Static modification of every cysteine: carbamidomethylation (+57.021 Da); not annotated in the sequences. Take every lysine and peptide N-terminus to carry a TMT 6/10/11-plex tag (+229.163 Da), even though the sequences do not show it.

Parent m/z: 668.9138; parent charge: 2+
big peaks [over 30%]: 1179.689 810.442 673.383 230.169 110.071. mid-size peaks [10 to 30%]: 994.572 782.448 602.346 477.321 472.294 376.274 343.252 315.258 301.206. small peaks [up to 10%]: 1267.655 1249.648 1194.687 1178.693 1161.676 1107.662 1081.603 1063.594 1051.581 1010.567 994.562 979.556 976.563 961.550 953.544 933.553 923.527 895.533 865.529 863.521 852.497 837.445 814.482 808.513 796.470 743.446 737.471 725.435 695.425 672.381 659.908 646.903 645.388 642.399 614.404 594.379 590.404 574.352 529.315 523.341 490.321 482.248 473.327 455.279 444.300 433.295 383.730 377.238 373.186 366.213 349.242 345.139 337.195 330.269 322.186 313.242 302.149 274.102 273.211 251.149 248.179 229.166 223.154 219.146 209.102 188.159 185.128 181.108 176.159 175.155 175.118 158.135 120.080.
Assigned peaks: imm F at 120.080 | cleaved tag at 230.169 | a(1) at 315.258 | b(1) at 343.252 | y(1) at 376.274 | a(2) at 444.300 | b(2) at 472.294 | y(2) at 523.341 | b(3) at 529.315 | y(3) at 594.379 | a(4) at 614.404 | b(4) at 642.399 | precursor-H2O^2 at 659.908 | y(4) at 695.425 | b(5)-H2O at 725.435 | b(5) at 743.446 | b(6)-H2O at 796.470 | y(5) at 808.513 | b(6) at 814.482 | y(6) at 865.529 | a(7) at 933.553 | b(7) at 961.550 | y(7)-H2O at 976.563 | y(7) at 994.572
Peptide: IEGLTAFK
P(correct): 99%
Mods: only the fixed ones
Explained intensity: 33%
Bonds covered: 7 of 7
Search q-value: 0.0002
From protein: Uncharacterized protein (NEMVEDRAFT_v1g230812, A7SS28)
Measured neutral mass: 1335.813 Da
Residues whose order the peaks leave open: none

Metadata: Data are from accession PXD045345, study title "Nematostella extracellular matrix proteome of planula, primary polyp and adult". Sample from Nematostella vectensis. Sample conditions: material: decellularized mesoglea (extracellular matrix). Protease: trypsin. The instrument in this experiment was Q Exactive.